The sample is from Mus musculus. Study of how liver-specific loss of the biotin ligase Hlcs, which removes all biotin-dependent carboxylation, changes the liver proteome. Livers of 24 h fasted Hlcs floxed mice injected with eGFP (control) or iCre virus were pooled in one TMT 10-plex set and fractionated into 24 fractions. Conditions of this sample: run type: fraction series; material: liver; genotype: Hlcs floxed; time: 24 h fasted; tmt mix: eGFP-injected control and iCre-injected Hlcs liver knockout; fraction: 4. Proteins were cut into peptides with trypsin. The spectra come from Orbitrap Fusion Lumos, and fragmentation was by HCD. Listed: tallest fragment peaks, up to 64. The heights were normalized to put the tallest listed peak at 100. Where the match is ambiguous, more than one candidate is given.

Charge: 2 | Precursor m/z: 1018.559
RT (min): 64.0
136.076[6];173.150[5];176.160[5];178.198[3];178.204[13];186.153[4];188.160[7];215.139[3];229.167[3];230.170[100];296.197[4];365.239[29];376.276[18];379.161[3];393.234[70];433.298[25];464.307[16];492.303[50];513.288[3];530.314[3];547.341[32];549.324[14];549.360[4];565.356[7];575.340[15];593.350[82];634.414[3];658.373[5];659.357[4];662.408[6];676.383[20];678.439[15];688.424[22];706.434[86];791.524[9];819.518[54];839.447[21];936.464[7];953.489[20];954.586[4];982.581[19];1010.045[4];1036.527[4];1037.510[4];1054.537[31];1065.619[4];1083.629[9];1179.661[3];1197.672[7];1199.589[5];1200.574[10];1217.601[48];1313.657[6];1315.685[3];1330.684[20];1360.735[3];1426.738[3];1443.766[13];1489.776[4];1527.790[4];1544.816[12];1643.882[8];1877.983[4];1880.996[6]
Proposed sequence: (+229.16)-YVTLIYTNYENGK(+229.16)
Est. probability: 0.99
Modifications: a TMT 6/10/11-plex tag on the N-terminus and a TMT 6/10/11-plex tag on K13 | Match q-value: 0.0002 | From protein: Glutathione S-transferase P 1 (Gstp1, P19157) | Location: 104-116 | Organism: Mus musculus | Observed mass: 2035.103 Da | Order not shown by the fragments: none
Assignments:
376.276	y(1) +K(+229.16)
433.298	y(2) +G
547.341	y(3) +N
676.383	y(4) +E
839.447	y(5) +Y
953.489	y(6) +N
1054.537	y(7) +T
1217.601	y(8) +Y
1330.684	y(9) +I
1443.766	y(10) +L
1544.816	y(11) +T
1643.882	y(12) +V
393.234	b(1) +(+229.16)-Y
492.303	b(2) +V
593.350	b(3) +T
706.434	b(4) +L
819.518	b(5) +I
982.581	b(6) +Y
1083.629	b(7) +T
1197.672	b(8) +N
1360.735	b(9) +Y
1489.776	b(10) +E
530.314	y(3)-17
658.373	y(4)-18
659.357	y(4)-17
936.464	y(6)-17
1036.527	y(7)-18
1037.510	y(7)-17
1199.589	y(8)-18
1200.574	y(8)-17
1313.657	y(9)-17
1426.738	y(10)-17
1527.790	y(11)-17
575.340	b(3)-18
688.424	b(4)-18
1065.619	b(7)-18
1179.661	b(8)-18
365.239	a(1)
464.307	a(2)
565.356	a(3)
678.439	a(4)
791.524	a(5)
954.586	a(6)
1010.045	parent-17^2
215.139	int(TL)
379.161	int(YTN)
136.076	Imm-Y
230.170	cleaved tag